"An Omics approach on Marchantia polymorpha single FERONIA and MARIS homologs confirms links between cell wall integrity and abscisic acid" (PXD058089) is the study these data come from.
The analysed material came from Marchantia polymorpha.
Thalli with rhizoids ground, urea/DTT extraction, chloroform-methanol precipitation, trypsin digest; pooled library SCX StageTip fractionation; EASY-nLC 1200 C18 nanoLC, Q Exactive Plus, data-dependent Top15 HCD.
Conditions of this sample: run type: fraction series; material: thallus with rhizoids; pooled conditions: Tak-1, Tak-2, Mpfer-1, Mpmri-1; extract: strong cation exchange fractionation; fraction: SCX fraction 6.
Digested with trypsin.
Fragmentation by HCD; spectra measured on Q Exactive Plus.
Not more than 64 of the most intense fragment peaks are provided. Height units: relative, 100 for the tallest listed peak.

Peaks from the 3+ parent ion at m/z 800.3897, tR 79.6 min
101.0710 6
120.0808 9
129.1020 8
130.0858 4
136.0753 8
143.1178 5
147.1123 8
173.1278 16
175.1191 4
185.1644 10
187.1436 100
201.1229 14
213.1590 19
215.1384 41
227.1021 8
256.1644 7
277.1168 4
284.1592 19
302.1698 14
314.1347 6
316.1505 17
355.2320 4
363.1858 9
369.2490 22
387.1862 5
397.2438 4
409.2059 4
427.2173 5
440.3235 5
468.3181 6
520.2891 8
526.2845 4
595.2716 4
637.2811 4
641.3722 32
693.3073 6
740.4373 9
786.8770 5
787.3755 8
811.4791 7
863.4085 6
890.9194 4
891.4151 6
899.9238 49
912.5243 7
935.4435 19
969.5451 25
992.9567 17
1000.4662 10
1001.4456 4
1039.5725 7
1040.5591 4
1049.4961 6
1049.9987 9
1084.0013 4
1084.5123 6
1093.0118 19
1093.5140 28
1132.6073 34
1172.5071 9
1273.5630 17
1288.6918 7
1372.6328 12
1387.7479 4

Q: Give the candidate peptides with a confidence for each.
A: TLSLDAPESIVTGDHGLSGADSEK (secure)

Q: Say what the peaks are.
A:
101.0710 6 ?
120.0808 9 ?
129.1020 8 y(1)-H2O
130.0858 4 y(1)-NH3
136.0753 8 ?
143.1178 5 ?
147.1123 8 y(1)
173.1278 16 LS-CO internal
175.1191 4 ?
185.1644 10 ?
187.1436 100 a(2)
201.1229 14 LS internal
213.1590 19 ?
215.1384 41 b(2)
227.1021 8 PE internal
256.1644 7 ?
277.1168 4 ?
284.1592 19 b(3)-H2O
302.1698 14 b(3)
314.1347 6 PES internal
316.1505 17 SLD internal
355.2320 4 ?
363.1858 9 y(3)
369.2490 22 ?
387.1862 5 SLDA internal
397.2438 4 b(4)-H2O
409.2059 4 ?
427.2173 5 PESI internal
440.3235 5 ?
468.3181 6 ?
520.2891 8 ?
526.2845 4 PESIV internal
595.2716 4 ?
637.2811 4 y(13)(2+)
641.3722 32 ?
693.3073 6 y(7)
740.4373 9 ?
786.8770 5 y(16)(2+)
787.3755 8 y(16)(2+) iso1
811.4791 7 ?
863.4085 6 y(9)
890.9194 4 y(18)-H2O(2+)
891.4151 6 y(18)-NH3(2+)
899.9238 49 y(18)(2+)
912.5243 7 ?
935.4435 19 y(19)(2+)
969.5451 25 ?
992.9567 17 y(20)(2+)
1000.4662 10 y(10)
1001.4456 4 ?
1039.5725 7 ?
1040.5591 4 ?
1049.4961 6 y(21)(2+)
1049.9987 9 y(21)(2+) iso1
1084.0013 4 y(22)-H2O(2+)
1084.5123 6 y(22)-H2O(2+) iso1
1093.0118 19 y(22)(2+)
1093.5140 28 y(22)(2+) iso1
1132.6073 34 ?
1172.5071 9 y(12)
1273.5630 17 y(13)
1288.6918 7 ?
1372.6328 12 y(14)
1387.7479 4 ?
Further peaks fit a co-eluting peptide: IVVGVYGTAVPIGAQR [z=2] - 175.1191 = y(1) | 213.1590 = b(2) | 369.2490 = b(4) | 468.3181 = b(5) | 641.3722 = y(6) | 740.4373 = y(7) | 811.4791 = y(8) | 912.5243 = y(9) | 969.5451 = y(10) | 1132.6073 = y(11) | 1288.6918 = y(13)